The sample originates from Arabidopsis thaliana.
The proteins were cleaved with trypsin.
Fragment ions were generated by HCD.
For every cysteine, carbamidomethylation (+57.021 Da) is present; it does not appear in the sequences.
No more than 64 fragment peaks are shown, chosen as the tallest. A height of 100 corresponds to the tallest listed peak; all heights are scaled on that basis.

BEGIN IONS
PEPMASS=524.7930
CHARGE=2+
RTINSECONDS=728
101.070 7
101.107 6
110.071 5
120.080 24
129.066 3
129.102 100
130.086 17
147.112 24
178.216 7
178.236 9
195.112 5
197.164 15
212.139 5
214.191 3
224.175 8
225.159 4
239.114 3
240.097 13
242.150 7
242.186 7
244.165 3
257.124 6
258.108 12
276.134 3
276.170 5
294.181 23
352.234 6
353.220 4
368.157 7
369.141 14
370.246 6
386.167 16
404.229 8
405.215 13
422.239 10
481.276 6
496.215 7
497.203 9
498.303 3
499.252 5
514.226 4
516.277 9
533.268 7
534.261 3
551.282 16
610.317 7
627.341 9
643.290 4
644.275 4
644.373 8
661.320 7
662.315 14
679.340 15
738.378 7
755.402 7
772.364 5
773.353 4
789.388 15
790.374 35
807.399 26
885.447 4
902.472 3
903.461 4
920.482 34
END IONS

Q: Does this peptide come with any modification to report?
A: Negative.

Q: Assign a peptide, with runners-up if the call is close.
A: KLQQEQFK
Posterior probability: 99%
Could also be: none

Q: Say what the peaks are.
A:
101.070,imm. Q
101.107,a1
120.080,imm. F
129.102,y1-H2O
130.086,y1-NH3
147.112,y1
214.191,a2
224.175,b2-H2O
225.159,b2-NH3
240.097,int QE-H2O
242.150,int LQ
242.186,b2
257.124,int QQ
258.108,int QE
276.134,int QF
276.170,y2-H2O
294.181,y2
352.234,b3-H2O
353.220,b3-NH3
368.157,int QQE-H2O
370.246,b3
386.167,int QQE
404.229,y3-H2O
405.215,y3-NH3
422.239,y3
481.276,b4-NH3
498.303,b4
499.252,int LQQE
514.226,int QQEQ
516.277,precursor-NH3++
533.268,y4-H2O
534.261,y4-NH3
551.282,y4
610.317,b5-NH3
627.341,b5
662.315,y5-NH3
679.340,y5
738.378,b6-NH3
755.402,b6
789.388,y6-H2O
790.374,y6-NH3
807.399,y6
885.447,b7-NH3
902.472,b7
903.461,y7-NH3
920.482,y7

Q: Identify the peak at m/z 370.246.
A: The signal at m/z 370.246 corresponds to b3, namely the first 3 residues (KLQ), charge 1+.

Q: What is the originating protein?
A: rRNA 2'-O-methyltransferase fibrillarin 1 (FIB1, Q9FEF8), residues 269 to 276 (shared; other genes: 4).

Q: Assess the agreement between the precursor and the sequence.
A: The calculated m/z comes out at 524.7929, for an error of +0.1 ppm.